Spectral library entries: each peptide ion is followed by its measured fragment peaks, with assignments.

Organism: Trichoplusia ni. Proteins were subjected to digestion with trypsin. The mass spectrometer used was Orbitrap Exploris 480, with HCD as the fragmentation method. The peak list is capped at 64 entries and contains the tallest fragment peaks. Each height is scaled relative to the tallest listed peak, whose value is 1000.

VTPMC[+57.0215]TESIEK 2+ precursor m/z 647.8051
> 120.081   28
> 128.107   213
> 129.102   244 "y1-H2O"
> 130.086   66 "y1-NH3"
> 133.043   31 "C(cam) immonium"
> 138.091   49
> 147.113   137 "y1"
> 153.102   169
> 155.117   39
> 159.092   102
> 160.329   31
> 171.113   29
> 173.128   441 "a2"
> 181.097   37
> 201.106   402 "internal PM-CO"
> 201.123   277 "b2"
> 228.774   29
> 229.100   199 "internal PM"
> 240.135   31
> 258.145   79 "y2-H2O"
> 275.208   44
> 276.156   110 "y2"
> 298.155   27
> 315.182   45
> 389.131   100 "internal PMC[+57.0215]"
> 391.127   42 "internal C[+57.0215]TE"
> 433.701   50 "y7++"
> 461.286   34
> 476.272   127 "y4"
> 478.161   33 "internal C[+57.0215]TES"
> 490.179   31 "internal TPMC[+57.0215]"
> 499.218   46 "y8++"
> 528.293   56
> 532.321   38
> 547.746   1000 "y9++"
> 560.916   29
> 573.235   31
> 575.193   28
> 592.054   28
> 595.302   27
> 598.268   61 "y10++"
> 605.311   44 "y5"
> 611.808   29
> 619.221   68 "internal PMC[+57.0215]TE"
> 623.886   38
> 677.166   34
> 681.332   29
> 681.833   35
> 688.245   68
> 697.685   27
> 706.256   97 "internal PMC[+57.0215]TES"
> 706.362   241 "y6"
> 794.787   27
> 801.328   106 "b7-H2O"
> 809.394   32
> 819.337   35 "b7"
> 848.382   38 "y7-H2O"
> 866.392   693 "y7"
> 948.384   36
> 997.431   500 "y8"
> 997.556   34
> 1094.484   573 "y9"
> 1186.752   29
> 1195.537   31 "y10"
Confidence: confident, 99%

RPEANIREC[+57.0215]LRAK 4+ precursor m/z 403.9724
> 129.102   275 "y1-H2O"
> 130.086   187 "y1-NH3"
> 147.112   105 "y1"
> 157.109   103
> 195.113   126
> 200.139   74 "y2-H2O"
> 254.161   1000 "b2"
> 349.202   93 "y8+++"
> 357.224   91 "y3-NH3"
> 365.193   137 "b3-H2O"
> 374.252   93 "y3"
> 375.865   79
> 383.203   802 "b3"
> 389.211   203
> 389.461   111
> 399.471   199 "prec-H2O++++"
> 399.716   634 "prec-NH3++++"
> 399.967   419 "prec-NH3++++ 13C"
> 426.245   87 "a4"
> 454.240   248 "b4"
> 458.245   333 "y7-NH3++"
> 465.914   343 "b11+++"
> 466.758   246 "y7++"
> 470.308   78 "y4-NH3"
> 471.267   82
> 471.749   92
> 471.918   102
> 472.250   133
> 475.914   86
> 480.261   141
> 480.592   164
> 486.262   179 "y12+++"
> 487.335   75 "y4"
> 489.594   93 "b12+++"
> 489.923   256
> 495.268   140
> 495.597   835
> 507.764   74
> 514.788   257 "y8-NH3++"
> 516.274   151
> 519.781   87
> 523.300   406 "y8++"
> 526.944   73
> 528.292   129
> 532.620   318
> 551.793   111
> 563.297   156
> 563.776   114 "b9++"
> 568.283   244 "b5"
> 571.317   77 "y9-H2O++"
> 571.809   293 "y9-NH3++"
> 577.294   171
> 580.321   549 "y9++"
> 585.806   287
> 598.815   79
> 607.328   157 "y10-NH3++"
> 615.841   320 "y10++"
> 662.844   75
> 664.841   136
> 671.852   90 "y11-NH3++"
> 680.361   282 "y11++"
> 720.376   87 "y12-NH3++"
> 728.887   292 "y12++"
> 776.408   92 "y6"
Confidence: confident, 99%

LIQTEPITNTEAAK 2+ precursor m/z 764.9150
> 129.102   18 "y1-H2O"
> 147.113   33 "y1"
> 183.149   53 "internal PI-CO"
> 185.092   36
> 194.092   18
> 195.077   32
> 199.180   362 "a2"
> 202.118   23 "internal QT-CO"
> 211.144   21 "internal PI"
> 212.103   144 "internal QT-H2O"
> 213.086   51 "internal TE-H2O"
> 218.150   20 "y2"
> 227.175   123 "b2"
> 230.113   95 "internal QT"
> 231.097   17 "internal TE"
> 242.150   55 "internal IQ"
> 289.187   57 "y3"
> 312.192   20 "internal PIT"
> 323.136   23
> 324.119   21
> 325.187   31 "internal IQT-H2O"
> 326.170   21
> 341.146   87 "internal QTE-H2O"
> 343.198   20 "internal IQT"
> 344.181   18
> 355.233   141 "b3"
> 359.156   63 "internal QTE"
> 418.229   29 "y4"
> 426.236   30 "internal PITN"
> 438.269   87 "b4-H2O"
> 439.256   30 "b4-NH3"
> 454.229   37
> 456.281   51 "b4"
> 463.751   17 "y9-H2O++"
> 472.240   27 "internal IQTE"
> 472.755   87 "y9++"
> 517.224   23
> 519.277   47 "y5"
> 521.290   30
> 527.282   20 "internal PITNT"
> 567.314   42 "b5-H2O"
> 633.320   74 "y6"
> 636.317   18
> 638.313   30
> 642.825   165 "y12-H2O++"
> 648.383   26
> 649.385   217
> 656.325   45 "internal PITNTE"
> 710.339   22
> 717.344   18 "y7-NH3"
> 727.363   39
> 734.367   261 "y7"
> 798.400   37
> 847.451   60 "y8"
> 926.493   33 "y9-H2O"
> 927.483   41 "y9-NH3"
> 944.504   1000 "y9"
> 1055.531   61 "y10-H2O"
> 1073.546   135 "y10"
> 1174.593   268 "y11"
> 1267.617   29
> 1284.646   32 "y12-H2O"
> 1285.634   75 "y12-NH3"
> 1302.650   72 "y12"
Confidence: confident, 99%